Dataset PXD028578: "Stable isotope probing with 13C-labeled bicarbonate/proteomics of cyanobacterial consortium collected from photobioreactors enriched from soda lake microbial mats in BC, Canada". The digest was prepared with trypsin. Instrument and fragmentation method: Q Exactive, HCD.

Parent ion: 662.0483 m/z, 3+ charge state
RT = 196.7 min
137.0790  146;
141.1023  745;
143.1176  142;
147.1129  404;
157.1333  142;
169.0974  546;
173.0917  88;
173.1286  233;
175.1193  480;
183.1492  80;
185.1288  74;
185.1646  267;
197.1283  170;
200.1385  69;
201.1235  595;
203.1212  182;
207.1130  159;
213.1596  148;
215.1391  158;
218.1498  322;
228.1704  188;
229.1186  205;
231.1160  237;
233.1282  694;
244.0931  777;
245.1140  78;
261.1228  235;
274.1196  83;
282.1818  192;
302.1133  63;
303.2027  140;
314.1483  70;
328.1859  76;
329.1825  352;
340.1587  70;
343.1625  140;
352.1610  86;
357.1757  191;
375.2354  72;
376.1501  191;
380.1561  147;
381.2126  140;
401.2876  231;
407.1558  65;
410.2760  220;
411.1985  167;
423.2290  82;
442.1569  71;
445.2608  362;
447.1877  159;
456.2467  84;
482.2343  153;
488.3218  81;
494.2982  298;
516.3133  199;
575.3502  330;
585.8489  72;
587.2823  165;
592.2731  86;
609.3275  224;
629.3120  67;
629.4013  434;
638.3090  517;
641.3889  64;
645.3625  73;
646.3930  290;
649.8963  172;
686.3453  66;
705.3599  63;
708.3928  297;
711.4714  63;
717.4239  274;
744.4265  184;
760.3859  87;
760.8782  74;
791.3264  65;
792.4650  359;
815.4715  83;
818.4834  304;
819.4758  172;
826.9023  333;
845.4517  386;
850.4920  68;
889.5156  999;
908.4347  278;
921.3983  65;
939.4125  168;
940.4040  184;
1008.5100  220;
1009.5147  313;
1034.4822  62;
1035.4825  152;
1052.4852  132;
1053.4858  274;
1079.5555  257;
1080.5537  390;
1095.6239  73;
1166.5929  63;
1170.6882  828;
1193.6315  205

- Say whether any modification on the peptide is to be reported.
  No, nothing to report.

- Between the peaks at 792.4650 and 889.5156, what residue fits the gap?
  A gap of 97.0506 fits proline (P), residue mass 97.0528.

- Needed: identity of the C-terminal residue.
  That is arginine (R).

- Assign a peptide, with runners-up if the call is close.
  GADIVMVKPALPYLDIIR
Estimated confidence: 99%
Competing matches: none found

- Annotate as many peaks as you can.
  889.5156,y7
1170.6882,y10
244.0931,b3
175.1193,y1
629.4013,y5
445.2608,y7^2
792.4650,y6
329.1825,a4
401.2876,y3
410.2760,internal-KPAL
516.3133,y4
282.1818,internal-PAL
357.1757,b4
649.8963,y11^2
587.2823,b6
456.2467,b5
328.1859,internal-DIV
1095.6239,b11
585.8489,y10^2
641.3889,y11-NH3^2

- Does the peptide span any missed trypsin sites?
  None were missed.

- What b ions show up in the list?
  b3, b4, b5, b6 and b11.

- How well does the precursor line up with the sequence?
  The computed m/z is 662.0482; the error is therefore +0.2 ppm.

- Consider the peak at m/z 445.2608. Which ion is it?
  You are looking at y7^2 at m/z 445.2608, which corresponds to the last 7 residues (PYLDIIR), charge 2+.